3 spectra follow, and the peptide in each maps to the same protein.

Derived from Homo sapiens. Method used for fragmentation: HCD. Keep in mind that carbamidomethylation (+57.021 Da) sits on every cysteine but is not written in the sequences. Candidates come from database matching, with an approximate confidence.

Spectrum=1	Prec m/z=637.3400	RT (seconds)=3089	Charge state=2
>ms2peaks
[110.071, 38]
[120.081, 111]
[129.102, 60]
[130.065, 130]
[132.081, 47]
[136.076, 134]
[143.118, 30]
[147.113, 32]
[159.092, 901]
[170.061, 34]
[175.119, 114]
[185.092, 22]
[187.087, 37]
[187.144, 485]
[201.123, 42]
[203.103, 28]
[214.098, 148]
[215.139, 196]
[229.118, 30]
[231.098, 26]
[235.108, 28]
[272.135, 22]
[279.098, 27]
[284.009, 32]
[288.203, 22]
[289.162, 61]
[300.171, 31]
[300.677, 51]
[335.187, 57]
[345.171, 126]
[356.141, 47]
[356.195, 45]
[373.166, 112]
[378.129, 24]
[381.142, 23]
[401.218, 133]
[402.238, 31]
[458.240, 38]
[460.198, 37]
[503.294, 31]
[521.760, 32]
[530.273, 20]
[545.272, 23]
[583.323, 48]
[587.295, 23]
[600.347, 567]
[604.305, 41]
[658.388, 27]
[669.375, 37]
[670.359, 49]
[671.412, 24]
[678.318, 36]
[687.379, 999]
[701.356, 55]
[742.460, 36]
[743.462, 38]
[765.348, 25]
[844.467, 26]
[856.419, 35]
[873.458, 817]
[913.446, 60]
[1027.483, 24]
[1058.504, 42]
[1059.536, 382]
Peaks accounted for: 159.09 imm(W), 175.12 y1, 185.09 internal-SP, 187.14 a2, 215.14 b2, 272.14 y2-NH3, 289.16 y2, 300.17 internal-LW, 300.68 y5^2, 335.19 y6-H2O^2, 345.17 internal-WW-CO, 373.17 internal-WW, 401.22 b3, 460.20 internal-WWS, 503.29 y4, 521.76 y8-NH3^2, 530.27 y8^2, 583.32 y5-NH3, 587.30 b4, 600.35 y5, 669.38 y6-H2O, 687.38 y6, 873.46 y7, 1059.54 y8
Assignment: TLWWSPTINR
Probability: 99%

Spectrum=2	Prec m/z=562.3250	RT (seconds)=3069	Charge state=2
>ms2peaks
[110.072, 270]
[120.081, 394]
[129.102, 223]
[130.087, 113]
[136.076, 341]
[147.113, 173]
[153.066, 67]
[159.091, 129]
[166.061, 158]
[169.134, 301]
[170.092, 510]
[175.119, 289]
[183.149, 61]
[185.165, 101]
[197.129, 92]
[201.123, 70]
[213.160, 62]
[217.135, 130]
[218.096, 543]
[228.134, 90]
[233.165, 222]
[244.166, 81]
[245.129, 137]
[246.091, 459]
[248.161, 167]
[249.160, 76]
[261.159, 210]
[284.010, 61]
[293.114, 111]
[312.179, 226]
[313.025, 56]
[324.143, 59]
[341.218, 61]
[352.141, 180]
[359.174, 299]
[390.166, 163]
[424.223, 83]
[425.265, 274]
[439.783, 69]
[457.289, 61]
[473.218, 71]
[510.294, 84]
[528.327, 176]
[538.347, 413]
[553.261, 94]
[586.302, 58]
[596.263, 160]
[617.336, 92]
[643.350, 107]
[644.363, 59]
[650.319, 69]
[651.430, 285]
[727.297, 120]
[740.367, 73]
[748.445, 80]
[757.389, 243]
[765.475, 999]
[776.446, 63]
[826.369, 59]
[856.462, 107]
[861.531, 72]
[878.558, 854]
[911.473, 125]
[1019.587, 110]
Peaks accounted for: 110.07 imm(H), 175.12 y1, 218.10 a2, 228.13 internal-LN, 246.09 b2, 312.18 y2, 341.22 internal-LNL, 359.17 b3, 425.27 y3, 439.78 y7^2, 473.22 b4, 538.35 y4, 586.30 b5, 651.43 y5, 748.45 y6-NH3, 765.48 y6, 861.53 y7-NH3, 878.56 y7
Assignment: NMLNLLIHR
Probability: 99%

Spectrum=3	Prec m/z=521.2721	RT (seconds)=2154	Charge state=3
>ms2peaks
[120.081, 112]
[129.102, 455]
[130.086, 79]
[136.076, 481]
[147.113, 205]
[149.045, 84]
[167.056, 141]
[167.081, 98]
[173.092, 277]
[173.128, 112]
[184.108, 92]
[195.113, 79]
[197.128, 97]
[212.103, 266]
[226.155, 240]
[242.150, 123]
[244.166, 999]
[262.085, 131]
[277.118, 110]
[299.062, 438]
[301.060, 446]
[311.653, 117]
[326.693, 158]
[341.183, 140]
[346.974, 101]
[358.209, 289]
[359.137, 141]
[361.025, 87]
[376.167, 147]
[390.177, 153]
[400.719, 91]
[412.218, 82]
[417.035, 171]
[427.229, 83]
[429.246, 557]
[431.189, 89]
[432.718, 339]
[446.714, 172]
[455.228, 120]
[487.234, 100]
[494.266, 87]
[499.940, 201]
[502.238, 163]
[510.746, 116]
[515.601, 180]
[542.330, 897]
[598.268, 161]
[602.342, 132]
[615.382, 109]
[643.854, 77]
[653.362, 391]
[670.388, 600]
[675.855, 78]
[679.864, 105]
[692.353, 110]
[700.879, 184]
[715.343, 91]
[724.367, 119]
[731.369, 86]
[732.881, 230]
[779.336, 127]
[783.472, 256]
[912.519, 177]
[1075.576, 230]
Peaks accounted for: 129.10 y1-H2O, 130.09 y1-NH3, 136.08 imm(Y), 147.11 y1, 184.11 a2, 212.10 b2, 226.16 y2-H2O, 242.15 internal-LQ, 244.17 y2, 262.09 internal-NM(+15.99), 341.18 y3-NH3, 358.21 y3, 359.14 b3, 390.18 b6^2, 412.22 y4-NH3, 427.23 internal-QLAN, 429.25 y4, 446.71 b7^2, 487.23 b4, 499.94 precursor-CH4SO^3, 510.75 b8^2, 515.60 precursor-NH3^3, 542.33 y5, 602.34 y10^2, 653.36 y6-NH3, 670.39 y6, 675.86 y11^2, 700.88 y12-CH4SO^2, 715.34 b6-CH4SO, 724.37 y12-NH3^2, 732.88 y12^2, 779.34 b6, 783.47 y7, 912.52 y8, 1075.58 y9
Assignment: PNM(+15.99)KYELQLANPK
Probability: 99%

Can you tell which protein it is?
Pre-mRNA-processing-splicing factor 8 (PRPF8, Q6P2Q9).